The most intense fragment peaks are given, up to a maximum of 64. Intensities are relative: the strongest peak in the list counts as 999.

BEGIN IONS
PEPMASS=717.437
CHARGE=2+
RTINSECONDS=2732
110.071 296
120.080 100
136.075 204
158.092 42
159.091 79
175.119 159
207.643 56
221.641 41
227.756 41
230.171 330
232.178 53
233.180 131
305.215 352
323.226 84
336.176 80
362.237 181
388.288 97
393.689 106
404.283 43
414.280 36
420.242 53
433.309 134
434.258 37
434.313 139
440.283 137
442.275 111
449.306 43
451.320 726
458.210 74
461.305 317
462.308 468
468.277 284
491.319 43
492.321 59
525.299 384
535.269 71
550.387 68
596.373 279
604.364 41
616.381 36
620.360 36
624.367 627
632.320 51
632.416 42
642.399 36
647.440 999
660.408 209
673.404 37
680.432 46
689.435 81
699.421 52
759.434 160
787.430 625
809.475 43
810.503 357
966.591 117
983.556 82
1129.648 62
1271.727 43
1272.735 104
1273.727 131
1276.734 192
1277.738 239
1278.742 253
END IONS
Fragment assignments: 451.320: y1 +K(tmtpro), 550.387: y2 +V, 647.440: y3 +P, 810.503: y4 +Y, 966.591: y6 +GV, 468.277: b1 +(tmtpro)-Y, 525.299: b2 +G, 624.367: b3 +V, 787.430: b4 +Y, 983.556: b6 +PV, 433.309: y1-H2O, 440.283: a1, 596.373: a3, 759.434: a4, 136.075: immonium Y, 305.215: whole tag
Assignment: (tmtpro)-YGVYPVK(tmtpro)
Match probability: 99%
Also possible: none
Molecular formula: C57[13C]14H110N10[15N]4O16 | Explained intensity: 52% | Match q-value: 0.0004 | Species: Homo sapiens | Stretches of unproven order: none

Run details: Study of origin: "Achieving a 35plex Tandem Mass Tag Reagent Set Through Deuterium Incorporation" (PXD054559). Sample origin: Homo sapiens. Sample details: material: cells. Protease: trypsin. The spectra were recorded with HCD fragmentation.